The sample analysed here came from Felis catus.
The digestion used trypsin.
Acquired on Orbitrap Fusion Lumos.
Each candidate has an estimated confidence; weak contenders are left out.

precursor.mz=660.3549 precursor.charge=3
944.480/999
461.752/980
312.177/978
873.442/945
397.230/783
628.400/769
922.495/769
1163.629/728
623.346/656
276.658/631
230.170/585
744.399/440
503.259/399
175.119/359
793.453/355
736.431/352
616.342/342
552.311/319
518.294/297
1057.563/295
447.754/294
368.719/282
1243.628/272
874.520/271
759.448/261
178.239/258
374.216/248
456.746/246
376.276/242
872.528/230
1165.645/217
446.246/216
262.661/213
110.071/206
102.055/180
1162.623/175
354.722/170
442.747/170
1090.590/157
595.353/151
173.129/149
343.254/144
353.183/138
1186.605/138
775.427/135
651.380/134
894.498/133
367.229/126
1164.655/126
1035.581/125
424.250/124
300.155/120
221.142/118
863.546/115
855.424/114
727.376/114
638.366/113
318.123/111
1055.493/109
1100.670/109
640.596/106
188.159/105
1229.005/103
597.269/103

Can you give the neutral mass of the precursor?
Evaluating 3 × (m/z − 1.00728) gives 1978.043 Da.

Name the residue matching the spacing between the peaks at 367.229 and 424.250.
gap=57.021; residue=glycine (G); residue mass=57.021

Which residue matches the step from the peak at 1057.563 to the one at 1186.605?
The gap amounts to 129.042; the matching residue is glutamate (E) at residue mass 129.043.

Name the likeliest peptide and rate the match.
(+229.16)-HGQALGELAEQLEQAR (confident, 99%)

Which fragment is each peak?
y1 at 175.119; y3 at 374.216; y4 at 503.259; y5 at 616.342; y6 at 744.399; y7 at 873.442; y8 at 944.480; y9 at 1057.563; y10 at 1186.605; y11 at 1243.628; b1 at 367.229; b2 at 424.250; b3 at 552.311; b3++ at 276.658; b4 at 623.346; b4++ at 312.177; b5 at 736.431; b5++ at 368.719; b6 at 793.453; b6++ at 397.230; b7 at 922.495; b7++ at 461.752; b8 at 1035.581; b8++ at 518.294; y6-NH3 at 727.376; a4 at 595.353; a7 at 894.498; internal-LGE at 300.155; imm E at 102.055; imm H at 110.071; whole tag at 230.170

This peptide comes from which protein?
Myosin heavy chain 14 (MYH14, A0ABI8A7B1), residues 1169 to 1184.